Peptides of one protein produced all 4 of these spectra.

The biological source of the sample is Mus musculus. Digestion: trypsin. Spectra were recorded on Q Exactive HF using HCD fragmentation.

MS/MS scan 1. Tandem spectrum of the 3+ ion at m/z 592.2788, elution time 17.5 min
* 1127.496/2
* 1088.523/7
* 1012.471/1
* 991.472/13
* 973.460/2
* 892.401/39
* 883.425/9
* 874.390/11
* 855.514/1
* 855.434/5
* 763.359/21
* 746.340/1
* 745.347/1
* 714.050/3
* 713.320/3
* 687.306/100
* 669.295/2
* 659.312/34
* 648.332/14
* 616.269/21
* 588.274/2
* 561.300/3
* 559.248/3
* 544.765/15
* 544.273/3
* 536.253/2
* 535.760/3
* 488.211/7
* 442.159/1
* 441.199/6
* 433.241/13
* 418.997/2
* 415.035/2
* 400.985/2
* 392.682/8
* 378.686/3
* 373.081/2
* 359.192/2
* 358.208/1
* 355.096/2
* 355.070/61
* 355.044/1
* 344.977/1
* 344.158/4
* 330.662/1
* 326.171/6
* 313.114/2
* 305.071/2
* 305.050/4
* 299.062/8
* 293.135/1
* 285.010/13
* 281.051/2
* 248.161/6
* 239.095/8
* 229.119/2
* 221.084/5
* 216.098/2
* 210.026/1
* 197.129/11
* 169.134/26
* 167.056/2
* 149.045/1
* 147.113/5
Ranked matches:
- SREDAGAPVEDSQGQTK 99%
Labelled peaks:
* 1127.496/2 [b11]
* 1088.523/7 [y10]
* 1012.471/1 [b10]
* 991.472/13 [y9]
* 973.460/2 [y9-H2O]
* 892.401/39 [y8]
* 883.425/9 [b9]
* 874.390/11 [y8-H2O]
* 855.514/1 [?]
* 855.434/5 [a9]
* 763.359/21 [y7]
* 746.340/1 [y7-NH3]
* 745.347/1 [y7-H2O]
* 714.050/3 [?]
* 713.320/3 [?]
* 687.306/100 [b7]
* 669.295/2 [b7-H2O]
* 659.312/34 [a7]
* 648.332/14 [y6]
* 616.269/21 [b6]
* 588.274/2 [a6]
* 561.300/3 [y5]
* 559.248/3 [b5]
* 544.765/15 [y10²⁺]
* 544.273/3 [y5-NH3]
* 536.253/2 [y10-NH3²⁺]
* 535.760/3 [y10-H2O²⁺]
* 488.211/7 [b4]
* 442.159/1 [?]
* 441.199/6 [internal-PVED]
* 433.241/13 [y4]
* 418.997/2 [?]
* 415.035/2 [?]
* 400.985/2 [?]
* 392.682/8 [b8²⁺]
* 378.686/3 [?]
* 373.081/2 [?]
* 359.192/2 [y3-NH3]
* 358.208/1 [y3-H2O]
* 355.096/2 [?]
* 355.070/61 [?]
* 355.044/1 [?]
* 344.977/1 [?]
* 344.158/4 [b7²⁺]
* 330.662/1 [?]
* 326.171/6 [internal-PVE]
* 313.114/2 [?]
* 305.071/2 [?]
* 305.050/4 [?]
* 299.062/8 [?]
* 293.135/1 [?]
* 285.010/13 [?]
* 281.051/2 [?]
* 248.161/6 [y2]
* 239.095/8 [?]
* 229.119/2 [internal-VE]
* 221.084/5 [?]
* 216.098/2 [internal-SQ]
* 210.026/1 [?]
* 197.129/11 [internal-PV]
* 169.134/26 [internal-PV-CO]
* 167.056/2 [?]
* 149.045/1 [?]
* 147.113/5 [y1]

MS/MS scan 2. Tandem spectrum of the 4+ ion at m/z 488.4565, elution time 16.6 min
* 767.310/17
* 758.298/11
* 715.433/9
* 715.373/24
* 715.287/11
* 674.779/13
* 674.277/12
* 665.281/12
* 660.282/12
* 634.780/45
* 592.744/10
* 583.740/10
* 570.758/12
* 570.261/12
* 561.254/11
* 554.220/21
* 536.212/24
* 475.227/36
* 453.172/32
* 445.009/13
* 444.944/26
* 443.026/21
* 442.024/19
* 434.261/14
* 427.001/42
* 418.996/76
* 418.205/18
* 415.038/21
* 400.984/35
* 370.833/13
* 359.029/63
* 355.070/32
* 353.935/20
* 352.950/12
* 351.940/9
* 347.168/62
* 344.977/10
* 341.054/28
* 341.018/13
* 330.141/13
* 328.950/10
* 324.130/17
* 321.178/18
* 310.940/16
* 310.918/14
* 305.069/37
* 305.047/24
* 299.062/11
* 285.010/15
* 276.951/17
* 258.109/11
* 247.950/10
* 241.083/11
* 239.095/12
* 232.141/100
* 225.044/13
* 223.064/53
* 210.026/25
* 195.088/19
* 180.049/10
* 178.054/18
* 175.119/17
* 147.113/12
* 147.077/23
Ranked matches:
- HGEETEEERSYEGAN(+0.98)GR 99%
Labelled peaks:
* 767.310/17 [b13²⁺]
* 758.298/11 [b13-H2O²⁺]
* 715.433/9 [?]
* 715.373/24 [?]
* 715.287/11 [?]
* 674.779/13 [b11²⁺ iso1]
* 674.277/12 [b11²⁺]
* 665.281/12 [?]
* 660.282/12 [?]
* 634.780/45 [y11²⁺]
* 592.744/10 [b10²⁺]
* 583.740/10 [b10-H2O²⁺]
* 570.758/12 [y10²⁺ iso1]
* 570.261/12 [y10²⁺]
* 561.254/11 [y10-H2O²⁺]
* 554.220/21 [b5]
* 536.212/24 [b5-H2O]
* 475.227/36 [y5]
* 453.172/32 [b4]
* 445.009/13 [?]
* 444.944/26 [?]
* 443.026/21 [?]
* 442.024/19 [?]
* 434.261/14 [?]
* 427.001/42 [?]
* 418.996/76 [?]
* 418.205/18 [y4]
* 415.038/21 [?]
* 400.984/35 [?]
* 370.833/13 [?]
* 359.029/63 [?]
* 355.070/32 [?]
* 353.935/20 [?]
* 352.950/12 [?]
* 351.940/9 [?]
* 347.168/62 [y3]
* 344.977/10 [?]
* 341.054/28 [?]
* 341.018/13 [?]
* 330.141/13 [y3-NH3]
* 328.950/10 [?]
* 324.130/17 [b3]
* 321.178/18 [?]
* 310.940/16 [?]
* 310.918/14 [?]
* 305.069/37 [?]
* 305.047/24 [?]
* 299.062/11 [?]
* 285.010/15 [?]
* 276.951/17 [?]
* 258.109/11 [internal-EGA]
* 247.950/10 [?]
* 241.083/11 [?]
* 239.095/12 [?]
* 232.141/100 [y2]
* 225.044/13 [?]
* 223.064/53 [?]
* 210.026/25 [?]
* 195.088/19 [b2]
* 180.049/10 [?]
* 178.054/18 [?]
* 175.119/17 [y1]
* 147.113/12 [?]
* 147.077/23 [?]

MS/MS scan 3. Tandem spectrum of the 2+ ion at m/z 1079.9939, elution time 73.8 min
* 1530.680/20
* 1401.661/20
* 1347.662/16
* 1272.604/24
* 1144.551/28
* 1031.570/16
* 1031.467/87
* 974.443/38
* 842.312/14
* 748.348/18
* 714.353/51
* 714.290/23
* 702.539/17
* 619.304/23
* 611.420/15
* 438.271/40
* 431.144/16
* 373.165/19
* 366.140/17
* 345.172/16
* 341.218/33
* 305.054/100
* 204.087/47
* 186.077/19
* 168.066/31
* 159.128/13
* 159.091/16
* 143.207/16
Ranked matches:
- WWQQEEQLGPEESREEV 99%
Labelled peaks:
* 1530.680/20 [y13]
* 1401.661/20 [y12]
* 1347.662/16 [?]
* 1272.604/24 [y11]
* 1144.551/28 [y10]
* 1031.570/16 [?]
* 1031.467/87 [y9]
* 974.443/38 [y8]
* 842.312/14 [?]
* 748.348/18 [y6]
* 714.353/51 [?]
* 714.290/23 [?]
* 702.539/17 [?]
* 619.304/23 [y5]
* 611.420/15 [?]
* 438.271/40 [?]
* 431.144/16 [?]
* 373.165/19 [b2]
* 366.140/17 [?]
* 345.172/16 [a2]
* 341.218/33 [?]
* 305.054/100 [?]
* 204.087/47 [?]
* 186.077/19 [?]
* 168.066/31 [?]
* 159.128/13 [?]
* 159.091/16 [W immonium]
* 143.207/16 [?]

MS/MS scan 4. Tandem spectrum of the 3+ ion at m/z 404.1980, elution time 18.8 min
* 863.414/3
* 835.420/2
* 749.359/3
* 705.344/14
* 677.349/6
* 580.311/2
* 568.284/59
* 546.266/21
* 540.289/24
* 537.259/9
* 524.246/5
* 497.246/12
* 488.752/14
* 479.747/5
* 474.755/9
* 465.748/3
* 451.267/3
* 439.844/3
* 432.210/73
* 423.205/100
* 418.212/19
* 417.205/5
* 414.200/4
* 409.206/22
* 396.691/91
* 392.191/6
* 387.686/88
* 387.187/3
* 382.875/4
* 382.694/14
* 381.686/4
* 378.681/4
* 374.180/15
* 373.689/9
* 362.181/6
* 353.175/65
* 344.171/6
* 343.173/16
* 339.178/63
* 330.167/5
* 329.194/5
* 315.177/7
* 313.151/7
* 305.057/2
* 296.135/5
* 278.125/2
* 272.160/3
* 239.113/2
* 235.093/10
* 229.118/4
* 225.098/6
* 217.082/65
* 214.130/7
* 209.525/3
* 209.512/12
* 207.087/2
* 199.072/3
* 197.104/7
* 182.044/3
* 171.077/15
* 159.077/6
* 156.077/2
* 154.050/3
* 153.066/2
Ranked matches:
- GREPGAHSALDT 99%
Labelled peaks:
* 863.414/3 [b9]
* 835.420/2 [a9]
* 749.359/3 [?]
* 705.344/14 [b7]
* 677.349/6 [a7]
* 580.311/2 [?]
* 568.284/59 [b6]
* 546.266/21 [b11²⁺]
* 540.289/24 [a6]
* 537.259/9 [b11-H2O²⁺]
* 524.246/5 [?]
* 497.246/12 [b5]
* 488.752/14 [b10²⁺]
* 479.747/5 [b10-H2O²⁺]
* 474.755/9 [?]
* 465.748/3 [?]
* 451.267/3 [?]
* 439.844/3 [?]
* 432.210/73 [b9²⁺]
* 423.205/100 [?]
* 418.212/19 [?]
* 417.205/5 [?]
* 414.200/4 [?]
* 409.206/22 [?]
* 396.691/91 [b8²⁺]
* 392.191/6 [?]
* 387.686/88 [b8-H2O²⁺]
* 387.187/3 [internal-SALD]
* 382.875/4 [?]
* 382.694/14 [?]
* 381.686/4 [?]
* 378.681/4 [?]
* 374.180/15 [?]
* 373.689/9 [?]
* 362.181/6 [?]
* 353.175/65 [b7²⁺]
* 344.171/6 [b7-H2O²⁺]
* 343.173/16 [b3]
* 339.178/63 [?]
* 330.167/5 [y3-H2O]
* 329.194/5 [?]
* 315.177/7 [a3]
* 313.151/7 [y6-H2O²⁺]
* 305.057/2 [?]
* 296.135/5 [internal-AHS]
* 278.125/2 [internal-AHS-H2O]
* 272.160/3 [internal-SAL]
* 239.113/2 [?]
* 235.093/10 [y2]
* 229.118/4 [internal-LD]
* 225.098/6 [internal-HS]
* 217.082/65 [y2-H2O]
* 214.130/7 [b2]
* 209.525/3 [?]
* 209.512/12 [?]
* 207.087/2 [internal-HS-H2O]
* 199.072/3 [?]
* 197.104/7 [b2-NH3]
* 182.044/3 [?]
* 171.077/15 [?]
* 159.077/6 [internal-SA]
* 156.077/2 [?]
* 154.050/3 [?]
* 153.066/2 [?]

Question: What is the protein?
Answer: Secretogranin-1 (Chgb, P16014).

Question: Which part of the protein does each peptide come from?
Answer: SREDAGAPVEDSQGQTK (100-116), HGEETEEERSYEGANGR (399-415), GREPGAHSALDT (421-432), WWQQEEQLGPEESREEV (481-497).

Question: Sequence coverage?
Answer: 63 of the 677 residues, or 9%.